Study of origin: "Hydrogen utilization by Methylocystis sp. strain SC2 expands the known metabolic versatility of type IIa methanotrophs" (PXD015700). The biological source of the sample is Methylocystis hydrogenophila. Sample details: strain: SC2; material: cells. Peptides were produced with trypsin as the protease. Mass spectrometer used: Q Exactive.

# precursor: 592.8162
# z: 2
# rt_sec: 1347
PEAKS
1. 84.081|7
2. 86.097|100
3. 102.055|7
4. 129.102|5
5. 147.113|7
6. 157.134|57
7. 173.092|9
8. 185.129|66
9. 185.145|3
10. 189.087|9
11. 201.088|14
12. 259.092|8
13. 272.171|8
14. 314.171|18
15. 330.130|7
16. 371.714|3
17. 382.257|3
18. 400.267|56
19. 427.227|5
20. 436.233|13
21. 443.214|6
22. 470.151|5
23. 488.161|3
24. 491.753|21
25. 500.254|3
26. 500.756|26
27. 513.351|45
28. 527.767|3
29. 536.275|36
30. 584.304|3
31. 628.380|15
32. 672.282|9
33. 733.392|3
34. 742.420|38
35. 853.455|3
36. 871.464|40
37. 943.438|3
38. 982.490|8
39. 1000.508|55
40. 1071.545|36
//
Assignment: IAEENDIPRK 99%
Mods: none | Chemical formula: C50H85N15O18 | Calculated mass: 1183.6197 Da | Mass error: -1.6 ppm | Share of listed intensity explained: 96% | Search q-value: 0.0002 | Measured neutral mass: 1183.618 Da
Peak identities: 84.081 (imm(K-NH3)) | 86.097 (imm(L/I)) | 102.055 (imm(E)) | 129.102 (y(1)-H2O+) | 147.113 (y(1)+) | 157.134 (a(2)+) | 173.092 (internal-AE-CO) | 185.129 (b(2)+) | 201.088 (internal-AE) | 259.092 (internal-EE) | 314.171 (b(3)+) | 330.130 (internal-AEE) | 371.714 (y(6)++) | 382.257 (y(3)-H2O+) | 400.267 (y(3)+) | 427.227 (y(7)-H2O++) | 436.233 (y(7)++) | 443.214 (b(4)+) | 488.161 (internal-EEND) | 491.753 (y(8)-H2O++) | 500.756 (y(8)++) | 513.351 (y(4)+) | 527.767 (y(9)-NH3++) | 536.275 (y(9)++) | 584.304 (precursor-NH3++) | 628.380 (y(5)+) | 672.282 (b(6)+) | 742.420 (y(6)+) | 853.455 (y(7)-H2O+) | 871.464 (y(7)+) | 982.490 (y(8)-H2O+) | 1000.508 (y(8)+) | 1071.545 (y(9)+)